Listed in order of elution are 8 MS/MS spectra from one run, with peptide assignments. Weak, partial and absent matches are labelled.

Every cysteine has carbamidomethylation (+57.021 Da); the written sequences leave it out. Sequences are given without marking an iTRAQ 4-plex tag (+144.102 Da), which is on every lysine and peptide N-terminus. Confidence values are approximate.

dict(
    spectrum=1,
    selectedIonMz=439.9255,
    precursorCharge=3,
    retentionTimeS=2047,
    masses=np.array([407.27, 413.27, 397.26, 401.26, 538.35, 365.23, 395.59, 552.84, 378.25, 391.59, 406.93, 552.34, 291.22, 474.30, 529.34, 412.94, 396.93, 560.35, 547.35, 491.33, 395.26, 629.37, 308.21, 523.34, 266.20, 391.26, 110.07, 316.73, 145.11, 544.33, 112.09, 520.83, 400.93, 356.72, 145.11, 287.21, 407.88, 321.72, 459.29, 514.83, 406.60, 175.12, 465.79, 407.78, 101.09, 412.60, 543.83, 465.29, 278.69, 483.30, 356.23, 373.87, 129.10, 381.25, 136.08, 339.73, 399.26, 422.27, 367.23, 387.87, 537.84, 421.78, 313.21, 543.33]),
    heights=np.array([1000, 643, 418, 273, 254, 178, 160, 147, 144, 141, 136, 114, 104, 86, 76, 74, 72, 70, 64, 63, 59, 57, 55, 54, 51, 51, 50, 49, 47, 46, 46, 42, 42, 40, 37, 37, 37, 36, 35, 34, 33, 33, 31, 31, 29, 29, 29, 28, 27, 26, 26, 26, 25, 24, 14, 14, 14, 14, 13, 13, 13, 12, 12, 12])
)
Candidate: KRS(ph)SLSK (confidence 0.65) or KRSS(ph)LSK (confidence 0.30)
Too few site-determining ions to place the modification firmly.
Identified fragments (top candidate):
- 112.09: immonium R-NH3
- 145.11: cleaved tag
- 278.69: b2-NH3²⁺
- 287.21: b2²⁺
- 291.22: y1
- 321.72: b3-H3PO4²⁺
- 365.23: b4-H3PO4²⁺
- 378.25: y2
- 407.27: parent-H3PO4³⁺
- 421.78: b5-H3PO4²⁺
- 465.29: b6-H3PO4²⁺
- 465.79: b6-H3PO4²⁺ iso1
- 474.30: y3-NH3
- 491.33: y3
- 560.35: y4-H2O

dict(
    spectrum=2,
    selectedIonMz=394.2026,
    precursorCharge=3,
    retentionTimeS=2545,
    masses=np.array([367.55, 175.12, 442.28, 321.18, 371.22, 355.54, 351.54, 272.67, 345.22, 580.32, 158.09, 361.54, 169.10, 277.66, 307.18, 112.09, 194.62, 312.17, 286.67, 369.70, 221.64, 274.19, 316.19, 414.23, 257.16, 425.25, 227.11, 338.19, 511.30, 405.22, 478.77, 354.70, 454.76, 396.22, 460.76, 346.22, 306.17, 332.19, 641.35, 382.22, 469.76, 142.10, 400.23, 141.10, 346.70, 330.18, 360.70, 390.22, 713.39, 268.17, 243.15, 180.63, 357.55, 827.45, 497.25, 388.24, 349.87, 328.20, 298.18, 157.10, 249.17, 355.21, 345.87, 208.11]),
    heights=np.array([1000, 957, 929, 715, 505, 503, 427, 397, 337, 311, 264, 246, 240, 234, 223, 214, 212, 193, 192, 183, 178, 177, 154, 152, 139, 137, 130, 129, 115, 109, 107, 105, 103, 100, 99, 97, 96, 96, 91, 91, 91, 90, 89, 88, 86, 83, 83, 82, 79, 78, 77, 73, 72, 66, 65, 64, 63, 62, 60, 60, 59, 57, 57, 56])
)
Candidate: SRPSS(ph)PAVR (confidence 0.90) or SRPS(ph)SPAVR (confidence 0.05)
Too few site-determining ions to place the modification firmly.
Mass error: -2.0 ppm
Explained intensity: 53%
Source protein: Zinc finger Ran-binding domain-containing protein 2 (Zranb2, Q9R020)
Residues: 290-298
Residues whose order the peaks leave open: S1-R2
Identified fragments (top candidate):
- 112.09: immonium R-NH3
- 141.10: int(PA-CO)
- 158.09: y1-NH3
- 169.10: int(PA)
- 175.12: y1
- 194.62: b2²⁺
- 221.64: y4²⁺
- 243.15: b3²⁺
- 257.16: y2-NH3
- 268.17: int(PAV)
- 274.19: y2
- 277.66: b4-H2O²⁺
- 286.67: b4²⁺
- 321.18: b5-H3PO4²⁺
- 328.20: y3-NH3
- 345.22: y3
- 361.54: parent-H3PO4³⁺
- 369.70: b6-H3PO4²⁺
- 371.22: b2-NH3
- 388.24: b2
- 405.22: b7-H3PO4²⁺
- 425.25: y4-NH3
- 442.28: y4
- 454.76: b8-H3PO4²⁺
- 511.30: y5-H3PO4
- 641.35: b5-H3PO4

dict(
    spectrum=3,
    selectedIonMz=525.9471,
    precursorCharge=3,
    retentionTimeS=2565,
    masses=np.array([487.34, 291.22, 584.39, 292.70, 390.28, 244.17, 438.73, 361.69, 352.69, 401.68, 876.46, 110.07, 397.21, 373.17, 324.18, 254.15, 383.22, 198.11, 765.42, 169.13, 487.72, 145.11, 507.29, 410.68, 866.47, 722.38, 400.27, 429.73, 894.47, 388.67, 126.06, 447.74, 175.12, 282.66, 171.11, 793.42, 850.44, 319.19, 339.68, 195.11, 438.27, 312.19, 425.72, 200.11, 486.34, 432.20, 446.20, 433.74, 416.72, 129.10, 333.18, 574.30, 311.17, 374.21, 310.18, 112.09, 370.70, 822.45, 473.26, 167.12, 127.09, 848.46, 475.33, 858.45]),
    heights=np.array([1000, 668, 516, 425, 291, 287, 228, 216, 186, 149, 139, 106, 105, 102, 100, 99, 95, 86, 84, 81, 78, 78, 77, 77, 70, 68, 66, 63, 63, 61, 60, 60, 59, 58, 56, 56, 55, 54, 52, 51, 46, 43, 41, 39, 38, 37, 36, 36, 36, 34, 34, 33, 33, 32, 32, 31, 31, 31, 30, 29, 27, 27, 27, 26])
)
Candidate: RHS(ph)GTGATPPVK (confidence 0.99)
Mass error: +1.3 ppm
Explained intensity: 68%
Source protein: Paired amphipathic helix protein Sin3a (Sin3a, Q60520)
Residues: 429-440
Residues whose order the peaks leave open: R1-H2, S3-G6
Identified fragments:
- 110.07: immonium H
- 112.09: immonium R-NH3
- 145.11: cleaved tag
- 167.12: int(PP-CO)
- 195.11: int(PP)
- 244.17: y3²⁺
- 254.15: b3-H3PO4²⁺
- 282.66: b4-H3PO4²⁺
- 291.22: y1
- 292.70: y4²⁺
- 333.18: b5-H3PO4²⁺
- 361.69: b6-H3PO4²⁺
- 373.17: b5-H2O²⁺
- 390.28: y2
- 397.21: b7-H3PO4²⁺
- 401.68: b6-H2O²⁺
- 410.68: b6²⁺
- 438.27: b2
- 446.20: b7²⁺
- 447.74: b8-H3PO4²⁺
- 487.34: y3
- 487.72: b8-H2O²⁺
- 507.29: b3-H3PO4
- 584.39: y4
- 722.38: b6-H3PO4
- 793.42: b7-H3PO4
- 894.47: b8-H3PO4

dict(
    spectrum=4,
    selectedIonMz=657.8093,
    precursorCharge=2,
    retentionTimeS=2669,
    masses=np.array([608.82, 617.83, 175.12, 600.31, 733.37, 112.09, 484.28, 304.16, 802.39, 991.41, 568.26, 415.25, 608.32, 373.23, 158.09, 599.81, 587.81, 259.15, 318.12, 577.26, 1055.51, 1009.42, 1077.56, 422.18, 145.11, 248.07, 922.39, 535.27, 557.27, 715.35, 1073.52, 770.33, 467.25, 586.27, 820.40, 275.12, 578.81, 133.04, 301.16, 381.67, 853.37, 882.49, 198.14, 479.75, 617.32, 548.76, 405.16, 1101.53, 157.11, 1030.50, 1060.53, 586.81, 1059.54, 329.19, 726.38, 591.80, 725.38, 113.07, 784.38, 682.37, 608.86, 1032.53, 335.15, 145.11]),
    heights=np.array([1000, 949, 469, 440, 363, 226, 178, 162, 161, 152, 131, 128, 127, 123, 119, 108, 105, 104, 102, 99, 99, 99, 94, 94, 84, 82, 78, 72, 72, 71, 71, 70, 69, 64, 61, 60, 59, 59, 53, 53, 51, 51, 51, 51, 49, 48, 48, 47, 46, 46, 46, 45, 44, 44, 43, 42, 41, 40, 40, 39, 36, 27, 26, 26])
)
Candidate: NRS(ph)PTLSCR (confidence 0.99)
Mass error: +0.6 ppm
Explained intensity: 47%
Source protein: Rho GTPase-activating protein 21 (Arhgap21, Q6DFV3)
Residues: 1500-1508
Residues whose order the peaks leave open: P4-T5
Identified fragments:
- 112.09: immonium R-NH3
- 133.04: immonium C(cam)
- 145.11: cleaved tag
- 157.11: y1-H2O
- 158.09: y1-NH3
- 175.12: y1
- 248.07: int(SC)
- 259.15: b1
- 318.12: y2-NH3
- 335.15: y2
- 381.67: b5-H2O²⁺
- 405.16: y3-NH3
- 415.25: b2
- 422.18: y3
- 479.75: y8-H3PO4²⁺
- 484.28: b3-H3PO4
- 535.27: y4
- 608.82: parent-H3PO4²⁺
- 682.37: b5-H3PO4
- 715.35: y6-H2O
- 733.37: y6
- 802.39: y7-H3PO4
- 882.49: b7-H3PO4

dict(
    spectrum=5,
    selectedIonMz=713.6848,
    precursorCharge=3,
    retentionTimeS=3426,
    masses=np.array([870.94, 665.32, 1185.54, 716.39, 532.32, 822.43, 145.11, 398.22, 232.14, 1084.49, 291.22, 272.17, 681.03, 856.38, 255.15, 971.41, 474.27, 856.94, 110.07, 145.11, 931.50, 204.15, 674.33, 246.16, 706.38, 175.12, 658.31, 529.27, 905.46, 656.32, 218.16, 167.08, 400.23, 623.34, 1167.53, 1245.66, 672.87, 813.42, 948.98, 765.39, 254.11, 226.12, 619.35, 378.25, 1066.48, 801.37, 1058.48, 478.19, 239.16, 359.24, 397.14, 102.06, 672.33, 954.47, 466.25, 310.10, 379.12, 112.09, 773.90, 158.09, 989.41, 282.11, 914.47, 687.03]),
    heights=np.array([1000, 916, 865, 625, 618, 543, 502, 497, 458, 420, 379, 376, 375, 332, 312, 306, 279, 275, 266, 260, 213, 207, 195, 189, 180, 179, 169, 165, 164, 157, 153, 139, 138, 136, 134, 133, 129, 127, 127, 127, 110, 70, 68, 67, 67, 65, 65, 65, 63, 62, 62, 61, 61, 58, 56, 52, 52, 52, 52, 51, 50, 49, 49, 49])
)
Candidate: SPS(ph)PDSVASRPQSSPGSK (confidence 0.99)
Mass error: +3.6 ppm
Explained intensity: 43%
Source protein: Apoptotic chromatin condensation inducer in the nucleus (Acin1, Q9JIX8)
Residues: 593-610
Residues whose order the peaks leave open: P2-S3, A8-R10, P11-Q12, P15-G16
Identified fragments:
- 112.09: immonium R-NH3
- 145.11: cleaved tag
- 204.15: a1
- 232.14: b1
- 291.22: y1
- 378.25: y2
- 398.22: b3-H3PO4
- 466.25: y8²⁺
- 532.32: y4
- 619.35: y5
- 623.34: y11²⁺
- 672.87: y12²⁺
- 681.03: parent-H3PO4³⁺
- 706.38: y6
- 716.39: y13²⁺
- 765.39: y14-NH3²⁺
- 773.90: y14²⁺
- 813.42: y15-H2O²⁺
- 822.43: y15²⁺
- 856.94: y16-H3PO4²⁺
- 905.46: y17-H3PO4²⁺
- 914.47: y8-NH3
- 931.50: y8
- 954.47: b9-H3PO4
- 1245.66: y11

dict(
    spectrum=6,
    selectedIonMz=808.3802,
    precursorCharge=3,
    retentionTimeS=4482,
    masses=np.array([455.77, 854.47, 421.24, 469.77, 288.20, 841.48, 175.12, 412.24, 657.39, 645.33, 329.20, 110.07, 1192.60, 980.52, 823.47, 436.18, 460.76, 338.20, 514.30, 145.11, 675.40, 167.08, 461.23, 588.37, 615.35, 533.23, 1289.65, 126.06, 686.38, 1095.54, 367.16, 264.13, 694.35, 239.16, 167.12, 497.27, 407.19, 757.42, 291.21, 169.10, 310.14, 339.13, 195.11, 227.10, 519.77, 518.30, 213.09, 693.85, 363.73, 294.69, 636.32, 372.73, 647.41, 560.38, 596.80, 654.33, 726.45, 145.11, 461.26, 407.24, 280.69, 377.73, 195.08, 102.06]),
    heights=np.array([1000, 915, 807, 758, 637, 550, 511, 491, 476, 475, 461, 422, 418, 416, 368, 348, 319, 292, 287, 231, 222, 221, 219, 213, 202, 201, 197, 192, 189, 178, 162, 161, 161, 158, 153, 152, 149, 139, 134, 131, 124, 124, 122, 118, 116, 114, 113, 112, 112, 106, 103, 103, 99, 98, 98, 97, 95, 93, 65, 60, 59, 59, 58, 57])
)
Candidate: GNKSPS(ph)PPPDGS(ph)PAATPEIR (confidence 0.75) or GNKS(ph)PSPPPDGS(ph)PAATPEIR (confidence 0.20)
Too few site-determining ions to place the modification firmly.
Source protein: Myc box-dependent-interacting protein 1 (Bin1, O08539)
Residues: 293-312
Identified fragments (top candidate):
- 102.06: immonium E
- 145.11: cleaved tag
- 167.12: int(PP-CO)
- 169.10: int(PA)
- 175.12: y1
- 195.11: int(PP)
- 213.09: int(PD)
- 227.10: int(PE)
- 288.20: y2
- 294.69: b3²⁺
- 310.14: int(PPD)
- 329.20: b4-H2O²⁺
- 338.20: b4²⁺
- 367.16: int(PPDG)
- 377.73: b5-H2O²⁺
- 407.19: int(PPPD)
- 421.24: b6-H3PO4²⁺
- 461.23: b6-H2O²⁺
- 469.77: b7-H3PO4²⁺
- 497.27: y4-NH3
- 514.30: y4
- 518.30: b8-H3PO4²⁺
- 560.38: a3
- 588.37: b3
- 596.80: y12-H3PO4²⁺
- 615.35: y5
- 645.33: y13-H3PO4²⁺
- 647.41: a4
- 657.39: b4-H2O
- 675.40: b4
- 686.38: y6
- 693.85: y14-H3PO4²⁺
- 694.35: y14-H3PO4²⁺ iso1
- 757.42: y7
- 841.48: b6-H3PO4
- 854.47: y8
- 980.52: y10-H3PO4
- 1095.54: y11-H3PO4
- 1192.60: y12-H3PO4
- 1289.65: y13-H3PO4

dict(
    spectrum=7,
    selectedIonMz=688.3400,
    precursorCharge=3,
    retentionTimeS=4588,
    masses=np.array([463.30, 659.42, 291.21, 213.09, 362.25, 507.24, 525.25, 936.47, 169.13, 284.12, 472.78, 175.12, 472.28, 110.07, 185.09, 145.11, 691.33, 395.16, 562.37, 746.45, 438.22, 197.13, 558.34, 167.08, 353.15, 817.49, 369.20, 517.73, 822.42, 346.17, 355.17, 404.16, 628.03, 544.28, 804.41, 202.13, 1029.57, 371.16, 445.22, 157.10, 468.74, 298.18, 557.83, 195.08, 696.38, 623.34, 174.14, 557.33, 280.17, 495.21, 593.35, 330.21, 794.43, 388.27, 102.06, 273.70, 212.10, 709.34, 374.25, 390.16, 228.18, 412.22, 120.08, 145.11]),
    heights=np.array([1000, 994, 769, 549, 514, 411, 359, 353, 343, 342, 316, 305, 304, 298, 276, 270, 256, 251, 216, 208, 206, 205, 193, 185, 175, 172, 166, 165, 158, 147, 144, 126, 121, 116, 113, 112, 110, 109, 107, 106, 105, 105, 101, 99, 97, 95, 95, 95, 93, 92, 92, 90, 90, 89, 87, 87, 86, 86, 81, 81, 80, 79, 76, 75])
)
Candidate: SHSS(ph)PSLNPDASPVTAK (confidence 0.45) or SHS(ph)SPSLNPDASPVTAK (confidence 0.40) or SHSSPS(ph)LNPDASPVTAK (confidence 0.10)
Too few site-determining ions to place the modification firmly.
Source protein: PH and SEC7 domain-containing protein 3 (Psd3, Q2PFD7)
Residues: 998-1014
Identified fragments (top candidate):
- 110.07: immonium H
- 145.11: cleaved tag
- 157.10: int(PS-CO)
- 167.08: int(PS-H2O)
- 169.13: int(PV-CO)
- 185.09: int(PS)
- 197.13: int(PV)
- 212.10: int(NP)
- 213.09: int(PD)
- 280.17: int(PSL-H2O)
- 284.12: int(PDA)
- 291.21: y1
- 298.18: int(PSL)
- 330.21: y5²⁺
- 355.17: b6-H3PO4²⁺
- 362.25: y2
- 369.20: b2
- 371.16: int(PDAS)
- 395.16: b6-H2O²⁺
- 404.16: b6²⁺
- 412.22: int(PSLN)
- 438.22: b3-H2O
- 463.30: y3
- 468.74: b8-H3PO4²⁺
- 517.73: b8²⁺
- 525.25: b4-H3PO4
- 562.37: y4
- 659.42: y5
- 709.34: b6-H3PO4
- 746.45: y6
- 817.49: y7
- 822.42: b7-H3PO4
- 936.47: b8-H3PO4
- 1029.57: y9

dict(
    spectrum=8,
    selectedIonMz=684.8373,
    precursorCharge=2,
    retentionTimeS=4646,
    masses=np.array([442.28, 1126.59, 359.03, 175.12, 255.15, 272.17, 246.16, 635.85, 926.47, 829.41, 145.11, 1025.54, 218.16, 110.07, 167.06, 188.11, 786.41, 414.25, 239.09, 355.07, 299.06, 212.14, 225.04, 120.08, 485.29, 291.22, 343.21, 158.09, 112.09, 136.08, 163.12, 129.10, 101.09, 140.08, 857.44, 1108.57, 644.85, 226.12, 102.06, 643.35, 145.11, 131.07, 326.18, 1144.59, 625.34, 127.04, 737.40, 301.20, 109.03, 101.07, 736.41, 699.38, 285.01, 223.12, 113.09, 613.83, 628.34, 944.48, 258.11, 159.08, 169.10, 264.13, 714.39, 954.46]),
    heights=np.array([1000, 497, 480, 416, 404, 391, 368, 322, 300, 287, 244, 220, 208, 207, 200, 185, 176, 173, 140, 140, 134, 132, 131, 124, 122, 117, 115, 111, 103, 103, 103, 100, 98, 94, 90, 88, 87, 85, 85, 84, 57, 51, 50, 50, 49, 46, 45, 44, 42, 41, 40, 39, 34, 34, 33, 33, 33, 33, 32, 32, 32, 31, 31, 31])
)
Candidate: TVS(ph)ASAADVAPR (confidence 0.99)
Mass error: +2.4 ppm
Explained intensity: 57%
Source protein: Tyrosine-protein phosphatase non-receptor type 21 (Ptpn21, Q62136)
Residues: 656-667
Residues whose order the peaks leave open: V2-S3, A7-D8
Identified fragments:
- 112.09: immonium R-NH3
- 145.11: cleaved tag
- 158.09: y1-NH3
- 159.08: int(AS)
- 169.10: int(AP)
- 175.12: y1
- 218.16: a1
- 246.16: b1
- 255.15: y2-NH3
- 258.11: int(AAD)
- 272.17: y2
- 326.18: y3-NH3
- 343.21: y3
- 414.25: b3-H3PO4
- 442.28: y4
- 485.29: b4-H3PO4
- 628.34: y6
- 635.85: parent-H3PO4²⁺
- 643.35: b6-H3PO4
- 699.38: y7
- 714.39: b7-H3PO4
- 786.41: y8
- 829.41: b8-H3PO4
- 857.44: y9
- 926.47: y10-H3PO4
- 1025.54: y11-H3PO4

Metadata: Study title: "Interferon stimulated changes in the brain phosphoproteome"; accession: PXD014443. The biological material was derived from Mus musculus. Urea/thiourea lysis, reduction/alkylation, trypsin digestion, 4-plex iTRAQ labelling, phosphopeptide enrichment into single, multi and non-phosphorylated pools, offline HILIC fractionation (10 fractions), DDA on Q Exactive Plus. Sample details: material: primary astrocytes; extract: singly phosphorylated peptides; fraction: 2. The proteins underwent trypsin digestion.